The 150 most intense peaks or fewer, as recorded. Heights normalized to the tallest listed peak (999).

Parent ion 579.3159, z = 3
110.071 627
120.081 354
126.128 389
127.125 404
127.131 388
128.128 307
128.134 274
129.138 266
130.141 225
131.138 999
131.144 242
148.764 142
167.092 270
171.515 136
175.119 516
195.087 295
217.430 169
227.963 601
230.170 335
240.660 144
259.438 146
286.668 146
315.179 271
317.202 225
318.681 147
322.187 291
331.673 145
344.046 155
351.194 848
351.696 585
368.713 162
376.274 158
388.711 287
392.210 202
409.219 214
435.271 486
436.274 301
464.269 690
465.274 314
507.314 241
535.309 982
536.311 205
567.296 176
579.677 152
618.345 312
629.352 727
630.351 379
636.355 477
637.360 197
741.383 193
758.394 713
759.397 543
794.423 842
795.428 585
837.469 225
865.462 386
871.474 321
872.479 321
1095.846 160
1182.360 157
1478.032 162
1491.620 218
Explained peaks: 131.138 tag reporter, 535.309 b3, 794.423 b6, 629.352 y5, 758.394 y6, 464.269 b2, 110.071 immonium H, 795.428 b6 iso1, 759.397 y6 iso1, 175.119 y1, 435.271 y3, 636.355 b4, 127.125 tag reporter, 126.128 tag reporter, 127.131 tag reporter, 865.462 b7, 630.351 y5 iso1, 120.081 immonium F, 230.170 cleaved tag, 872.479 y7 iso1, 871.474 y7, 465.274 b2 iso1, 618.345 b4-H2O, 128.128 tag reporter, 436.274 y3 iso1, 195.087 int GH, 322.187 y2, 128.134 tag reporter, 315.179 y5 2+, 167.092 int GH-CO, 129.138 tag reporter, 131.144 tag reporter, 507.314 a3, 130.141 tag reporter, 317.202 b1, 837.469 a7, 536.311 b3 iso1, 637.360 b4 iso1, 286.668 y4 2+
Top candidate: [+229.1629]-SFATTGALEGHLFR - secure
PTMs: a TMT 6/10/11-plex tag on the N-terminus | Cleavages seen: 12 of 13 | Observed mass: 1734.926 Da | Termini: one end was not made by the enzyme

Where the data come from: The sample was obtained from Drosophila melanogaster. The sample: material: embryos; time: 18-24 h after egg laying; extract: anti-HA immunoprecipitation; mixed conditions: BRWD3-HA IP and Oregon-R control IP, 3 replicates each. Cleaved with trypsin. Data were collected with HCD fragmentation on Orbitrap Fusion.